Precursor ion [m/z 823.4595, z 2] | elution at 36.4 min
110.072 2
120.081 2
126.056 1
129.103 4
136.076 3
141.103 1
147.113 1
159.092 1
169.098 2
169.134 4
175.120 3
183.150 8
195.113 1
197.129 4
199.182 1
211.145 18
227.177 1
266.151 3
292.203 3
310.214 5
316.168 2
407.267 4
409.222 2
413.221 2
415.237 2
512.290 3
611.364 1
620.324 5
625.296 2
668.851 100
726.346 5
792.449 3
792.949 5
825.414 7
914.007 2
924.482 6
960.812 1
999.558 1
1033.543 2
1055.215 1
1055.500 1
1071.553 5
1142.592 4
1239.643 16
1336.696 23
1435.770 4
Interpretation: LPVPPAFVVTSEAYR
Confidence: 99%
Modifications: none | Elemental formula: C78H120N18O21 | Theoretical neutral mass: 1644.8875 Da | Precursor mass error: +10.3 ppm | Bond coverage: 11 of 14 | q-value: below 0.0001 | Protein: Phosphoenolpyruvate synthase (ppsA, Q6LY97) | Residues: 33-47 | Neutral mass: 1644.904 Da | Stretches of unproven order: L1-P2, S11-E12, A13-Y14
Interpreted peaks:
mz,ion
120.081,imm F
136.076,imm Y
141.103,int PA-CO
169.098,int PA
169.134,int PV-CO
175.120,y1
183.150,a2
195.113,int PP
197.129,int PV
211.145,b2
266.151,int PPA
292.203,b3-H2O
310.214,b3
316.168,int PAF
407.267,b4
409.222,y3
413.221,int PPAF
415.237,int PAFV
512.290,int PPAFV
620.324,y11++
625.296,y5
668.851,y12++
726.346,y6
825.414,y7
924.482,y8
1071.553,y9
1142.592,y10
1239.643,y11
1336.696,y12
1435.770,y13

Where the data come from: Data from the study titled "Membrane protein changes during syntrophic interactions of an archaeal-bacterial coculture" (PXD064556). Species listed for the study: Nitratidesulfovibrio vulgaris str. Hildenborough and Methanococcus maripaludis S2. The sample: material: whole cells; medium: CCMA medium, anaerobic, 37 °C; time: stationary phase. Proteins were cut into peptides with trypsin. The mass spectrometer used was Orbitrap Exploris 480, with HCD as the fragmentation method.